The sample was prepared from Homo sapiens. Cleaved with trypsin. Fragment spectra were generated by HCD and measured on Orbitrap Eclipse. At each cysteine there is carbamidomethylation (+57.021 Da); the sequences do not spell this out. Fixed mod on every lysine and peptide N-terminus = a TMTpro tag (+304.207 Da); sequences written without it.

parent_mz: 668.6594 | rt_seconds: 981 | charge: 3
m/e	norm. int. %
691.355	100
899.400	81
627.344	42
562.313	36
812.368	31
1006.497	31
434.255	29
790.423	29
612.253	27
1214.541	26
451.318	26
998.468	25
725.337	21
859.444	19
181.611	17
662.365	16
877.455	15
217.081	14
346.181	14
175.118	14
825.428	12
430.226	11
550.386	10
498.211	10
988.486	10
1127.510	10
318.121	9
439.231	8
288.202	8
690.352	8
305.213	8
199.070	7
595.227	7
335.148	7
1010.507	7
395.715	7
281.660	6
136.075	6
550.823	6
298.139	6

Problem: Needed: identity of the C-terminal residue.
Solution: Arginine, i.e. R.

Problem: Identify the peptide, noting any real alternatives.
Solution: EQEVSEVSSLNYCR (prob. 99%)

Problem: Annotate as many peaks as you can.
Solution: 136.075 [Y immonium] | 175.118 [y1+] | 199.070 [internal SE-H2O] | 217.081 [internal SE] | 305.213 [intact tag] | 318.121 [y2-NH3+] | 335.148 [y2+] | 434.255 [b1+] | 498.211 [y3+] | 562.313 [b2+] | 595.227 [y4-NH3+] | 612.253 [y4+] | 691.355 [b3+] | 725.337 [y5+] | 790.423 [b4+] | 812.368 [y6+] | 859.444 [b5-H2O+] | 877.455 [b5+] | 899.400 [y7+] | 988.486 [b6-H2O+] | 998.468 [y8+] | 1006.497 [b6+] | 1127.510 [y9+] | 1214.541 [y10+]